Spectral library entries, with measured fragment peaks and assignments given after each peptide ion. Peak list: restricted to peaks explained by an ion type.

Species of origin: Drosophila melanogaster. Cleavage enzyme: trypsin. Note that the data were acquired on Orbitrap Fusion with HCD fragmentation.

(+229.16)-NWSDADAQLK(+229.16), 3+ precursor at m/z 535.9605
159.077 [11.0] int DA-CO
159.092 [1.8] immonium W
187.072 [12.9] int DA
200.103 [6.5] int AQ
203.067 [3.1] int SD
230.170 [28.1] tag ion
302.098 [4.7] int DAD
316.218 [2.9] a1
344.213 [22.5] b1
359.250 [2.0] y1-NH3
376.276 [100.0] y1
389.131 [1.7] int SDAD
489.360 [79.3] y2
502.298 [7.1] a2
530.293 [18.6] b2
589.331 [2.2] a3
599.315 [4.2] b3-H2O
599.410 [2.0] y3-H2O
600.392 [24.1] y3-NH3
617.326 [16.4] b3
617.419 [18.4] y3
671.430 [3.5] y4-NH3
688.456 [5.5] y4
714.342 [2.7] b4-H2O
732.353 [66.9] b4
786.456 [1.6] y5-NH3
803.390 [12.1] b5
803.482 [2.2] y5
900.407 [2.9] b6-H2O
918.417 [53.5] b6
989.455 [7.6] b7
990.457 [9.0] b7 isotope
1117.512 [2.3] b8
Probability: 99%

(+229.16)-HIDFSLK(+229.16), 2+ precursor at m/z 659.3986
230.170 [100.0] tag ion
339.233 [23.3] a1
367.228 [63.9] b1
376.275 [39.3] y1
452.318 [6.4] a2
462.304 [8.4] b2-H2O
480.312 [21.2] b2
489.359 [16.5] y2
576.391 [31.7] y3
595.339 [58.7] b3
650.394 [3.4] parent-H2O(2+)
705.449 [1.9] y4-H2O
714.413 [4.6] a4
723.459 [53.9] y4
742.408 [12.2] b4
801.444 [3.0] a5
811.429 [5.3] b5-H2O
829.440 [12.8] b5
838.486 [40.8] y5
914.529 [3.9] a6
924.513 [3.0] b6-H2O
942.524 [7.1] b6
951.570 [36.7] y6
Probability: 99%

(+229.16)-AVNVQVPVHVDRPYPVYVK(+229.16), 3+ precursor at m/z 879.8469
214.118 [9.7] int VN
228.134 [6.6] int VQ
230.170 [100.0] tag ion
273.212 [25.5] a1
301.206 [61.4] b1
334.186 [7.0] int PVH
342.176 [8.3] int NVQ
372.280 [16.1] a2
376.274 [50.8] y1
400.274 [32.6] b2
441.244 [6.0] int VNVQ
475.343 [15.1] y2
486.322 [6.5] a3
514.317 [55.7] b3
548.281 [6.1] int PVHVD
585.390 [18.3] a4
587.349 [5.9] b9(2+)
613.385 [34.1] b4
625.875 [34.7] y8(2+)
638.406 [25.0] y3
713.449 [11.1] a5
741.444 [82.4] b5
772.447 [7.1] b12(2+)
772.948 [8.1] b12(2+) isotope
801.454 [5.8] y11(2+)
801.954 [7.1] y11(2+) isotope
812.517 [7.7] a6
834.527 [35.5] y5
840.512 [58.7] b6
874.172 [6.4] parent-NH3(3+)
874.506 [17.8] parent-NH3(3+) isotope
899.512 [26.8] y13(2+)
900.014 [46.2] y13(2+) isotope
949.046 [7.7] y14(2+)
949.547 [12.9] y14(2+) isotope
1036.632 [16.2] b8
1062.611 [6.0] y16(2+)
1094.641 [25.4] y7
1119.630 [8.8] y17(2+)
1120.131 [15.4] y17(2+) isotope
1250.742 [11.5] y8
1387.785 [5.3] b11
1388.786 [5.3] b11 isotope
1798.015 [11.2] y13
1799.017 [20.8] y13 isotope
Probability: 99%